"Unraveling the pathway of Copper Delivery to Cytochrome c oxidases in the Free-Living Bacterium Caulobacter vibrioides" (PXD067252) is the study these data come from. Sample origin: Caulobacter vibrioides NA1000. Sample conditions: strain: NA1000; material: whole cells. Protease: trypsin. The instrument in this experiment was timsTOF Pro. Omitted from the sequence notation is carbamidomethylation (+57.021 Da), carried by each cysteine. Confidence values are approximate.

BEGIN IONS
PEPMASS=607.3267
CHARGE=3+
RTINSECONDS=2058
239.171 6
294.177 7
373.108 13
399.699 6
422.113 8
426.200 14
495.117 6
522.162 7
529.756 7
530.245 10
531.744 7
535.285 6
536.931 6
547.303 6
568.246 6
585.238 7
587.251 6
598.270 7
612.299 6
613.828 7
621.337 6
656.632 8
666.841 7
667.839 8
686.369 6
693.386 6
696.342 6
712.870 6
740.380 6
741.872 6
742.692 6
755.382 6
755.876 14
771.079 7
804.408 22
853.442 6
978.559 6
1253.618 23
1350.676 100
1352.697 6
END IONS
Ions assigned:
294.18,y2 +FK
978.56,y9
547.30,y10²⁺ +D
1253.62,y11 +C
1350.68,y12 +P
804.41,y15²⁺ +VSA
666.84,y12-H2O²⁺
755.38,b15-NH3²⁺
Best hit: VLVSAPCDGADKTIVFK (prob. 0.90)
Mods: only the fixed ones | Elemental formula: C81H134N20O25S | Theoretical neutral mass: 1818.9550 Da | Bonds covered: 6 of 16 | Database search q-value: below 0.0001 | Neutral mass: 1818.958 Da